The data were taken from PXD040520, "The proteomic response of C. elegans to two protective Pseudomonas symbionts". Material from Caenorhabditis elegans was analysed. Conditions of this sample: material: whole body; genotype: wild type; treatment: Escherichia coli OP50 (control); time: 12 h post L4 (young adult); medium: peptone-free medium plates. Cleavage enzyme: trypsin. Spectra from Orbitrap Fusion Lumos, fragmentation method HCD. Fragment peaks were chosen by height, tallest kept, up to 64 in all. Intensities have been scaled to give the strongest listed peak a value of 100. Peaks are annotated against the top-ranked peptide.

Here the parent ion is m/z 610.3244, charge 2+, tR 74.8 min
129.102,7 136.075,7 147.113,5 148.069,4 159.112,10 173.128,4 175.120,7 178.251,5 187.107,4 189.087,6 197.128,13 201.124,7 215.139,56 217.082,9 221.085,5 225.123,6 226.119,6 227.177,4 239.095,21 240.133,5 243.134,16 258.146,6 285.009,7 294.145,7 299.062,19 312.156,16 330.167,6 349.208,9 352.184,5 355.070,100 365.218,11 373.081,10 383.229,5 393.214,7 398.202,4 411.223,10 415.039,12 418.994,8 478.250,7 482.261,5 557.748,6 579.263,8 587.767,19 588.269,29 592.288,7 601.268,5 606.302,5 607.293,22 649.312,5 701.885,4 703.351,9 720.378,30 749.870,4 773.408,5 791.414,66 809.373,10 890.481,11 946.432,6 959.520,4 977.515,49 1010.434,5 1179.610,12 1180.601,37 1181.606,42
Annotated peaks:
ion	m/z
y1	147.113
y3	349.208
y4	478.250
y5	607.293
y6	720.378
y7	791.414
y8	890.481
y9	977.515
b2	243.134
b3	330.167
y1-H2O	129.102
y6-NH3	703.351
y7-H2O	773.408
b2-H2O	225.123
b3-H2O	312.156
b4-H2O	411.223
b5-H2O	482.261
a2	215.139
int. SVA-H2O	240.133
int. SVA	258.146
Candidate: EISVAIEETTK - very strong
Formula: C52H90N12O21
Mass error: -0.1 ppm
Explained intensity: 40%
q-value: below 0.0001
From protein: Ulp1 protease family, C-terminal catalytic domain containing protein (CELE_Y94H6A.10, Q75MI6)
Residues: 103-113
Residues whose order the peaks leave open: E1-I2